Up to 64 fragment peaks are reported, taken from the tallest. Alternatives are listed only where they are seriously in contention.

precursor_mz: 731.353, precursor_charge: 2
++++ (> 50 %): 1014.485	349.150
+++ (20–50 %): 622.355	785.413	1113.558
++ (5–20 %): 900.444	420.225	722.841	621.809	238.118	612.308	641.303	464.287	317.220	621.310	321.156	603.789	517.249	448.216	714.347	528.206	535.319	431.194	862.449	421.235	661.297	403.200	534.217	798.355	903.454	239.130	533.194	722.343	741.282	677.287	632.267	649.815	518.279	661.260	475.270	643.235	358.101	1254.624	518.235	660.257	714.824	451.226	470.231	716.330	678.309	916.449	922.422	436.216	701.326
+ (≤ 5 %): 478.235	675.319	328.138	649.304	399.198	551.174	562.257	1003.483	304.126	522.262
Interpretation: YGQVNDYSAFVAK
Confidence: 0.99
PTMs: none; Elemental formula: C67H96N16O21; Matched intensity: 63%; Bonds covered: 10 of 12; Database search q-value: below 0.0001; Neutral mass: 1460.691 Da; Order taken from the database: V11-K13
Peak annotations: y3 = 317.22, a3 = 321.16, b3 = 349.15, internal GQVN = 399.20, a4 = 420.23, b4-17 = 431.19, b4 = 448.22, y4 = 464.29, y5 = 535.32, b5 = 562.26, y11-18(2+) = 612.31, y11(2+) = 621.31, y6 = 622.36, y12-17(2+) = 641.30, y12(2+) = 649.82, b6-17 = 660.26, b6 = 677.29, prec-18(2+) = 722.34, prec-17(2+) = 722.84, y7 = 785.41, y8 = 900.44, y9 = 1014.49, y10 = 1113.56

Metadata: Organism: Flavobacterium sp. F52. Sample conditions: material: whole cells; medium: minimal A medium with glucose. The peptides result from digestion with trypsin. MS used: Orbitrap Fusion.